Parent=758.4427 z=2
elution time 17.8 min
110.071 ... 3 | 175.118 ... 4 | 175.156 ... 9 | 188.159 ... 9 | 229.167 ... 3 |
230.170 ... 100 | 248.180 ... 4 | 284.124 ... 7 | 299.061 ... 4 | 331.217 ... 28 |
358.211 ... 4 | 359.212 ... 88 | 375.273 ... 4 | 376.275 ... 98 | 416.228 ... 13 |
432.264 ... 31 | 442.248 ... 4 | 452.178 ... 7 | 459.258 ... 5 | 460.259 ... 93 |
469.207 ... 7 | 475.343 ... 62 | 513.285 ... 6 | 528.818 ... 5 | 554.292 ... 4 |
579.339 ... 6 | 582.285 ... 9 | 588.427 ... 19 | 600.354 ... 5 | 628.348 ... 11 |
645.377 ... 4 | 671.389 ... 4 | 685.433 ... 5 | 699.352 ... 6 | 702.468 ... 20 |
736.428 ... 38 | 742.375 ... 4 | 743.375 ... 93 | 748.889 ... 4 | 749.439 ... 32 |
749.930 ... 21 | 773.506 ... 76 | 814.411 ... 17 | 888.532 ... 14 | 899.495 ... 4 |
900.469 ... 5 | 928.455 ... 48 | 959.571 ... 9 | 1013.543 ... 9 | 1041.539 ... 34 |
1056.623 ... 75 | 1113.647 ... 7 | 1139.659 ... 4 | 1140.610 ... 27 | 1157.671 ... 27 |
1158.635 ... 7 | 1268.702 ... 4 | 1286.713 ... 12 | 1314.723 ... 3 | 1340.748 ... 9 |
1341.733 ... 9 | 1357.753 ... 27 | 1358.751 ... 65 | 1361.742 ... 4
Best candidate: (+229.16)-ETPADANIVK(+229.16)
Confidence in the match: almost certain, 99%
Backbone bonds with an ion: 9 of 9
Taxon: Gallus gallus
Measured neutral mass: 1514.871 Da
Stretches of unproven order: none
Ions assigned:
110.071 ... 3 = unassigned | 175.118 ... 4 = unassigned | 175.156 ... 9 = unassigned | 188.159 ... 9 = unassigned | 229.167 ... 3 = unassigned |
230.170 ... 100 = cleaved tag | 248.180 ... 4 = unassigned | 284.124 ... 7 = int(PAD) | 299.061 ... 4 = unassigned | 331.217 ... 28 = a1 |
358.211 ... 4 = unassigned | 359.212 ... 88 = b1 | 375.273 ... 4 = unassigned | 376.275 ... 98 = y1 | 416.228 ... 13 = unassigned |
432.264 ... 31 = a2 | 442.248 ... 4 = b2-H2O | 452.178 ... 7 = unassigned | 459.258 ... 5 = unassigned | 460.259 ... 93 = b2 |
469.207 ... 7 = unassigned | 475.343 ... 62 = y2 | 513.285 ... 6 = unassigned | 528.818 ... 5 = y8^2 | 554.292 ... 4 = unassigned |
579.339 ... 6 = y9^2 | 582.285 ... 9 = int(PADANI) | 588.427 ... 19 = y3 | 600.354 ... 5 = a4 | 628.348 ... 11 = b4 |
645.377 ... 4 = unassigned | 671.389 ... 4 = unassigned | 685.433 ... 5 = unassigned | 699.352 ... 6 = unassigned | 702.468 ... 20 = y4 |
736.428 ... 38 = unassigned | 742.375 ... 4 = unassigned | 743.375 ... 93 = b5 | 748.889 ... 4 = unassigned | 749.439 ... 32 = parent-H2O^2 |
749.930 ... 21 = parent-NH3^2 | 773.506 ... 76 = y5 | 814.411 ... 17 = b6 | 888.532 ... 14 = y6 | 899.495 ... 4 = unassigned |
900.469 ... 5 = unassigned | 928.455 ... 48 = b7 | 959.571 ... 9 = y7 | 1013.543 ... 9 = a8 | 1041.539 ... 34 = b8 |
1056.623 ... 75 = y8 | 1113.647 ... 7 = unassigned | 1139.659 ... 4 = y9-H2O | 1140.610 ... 27 = b9 | 1157.671 ... 27 = y9 |
1158.635 ... 7 = unassigned | 1268.702 ... 4 = unassigned | 1286.713 ... 12 = unassigned | 1314.723 ... 3 = unassigned | 1340.748 ... 9 = unassigned |
1341.733 ... 9 = unassigned | 1357.753 ... 27 = unassigned | 1358.751 ... 65 = unassigned | 1361.742 ... 4 = unassigned

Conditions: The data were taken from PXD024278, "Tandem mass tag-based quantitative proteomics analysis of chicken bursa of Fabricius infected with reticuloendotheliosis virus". Derived from Gallus gallus. Sample details: strain: specific-pathogen-free chicken; material: bursa of Fabricius; fraction: 5. Protein digestion was performed with trypsin. Instrument and fragmentation method: Q Exactive Plus, HCD.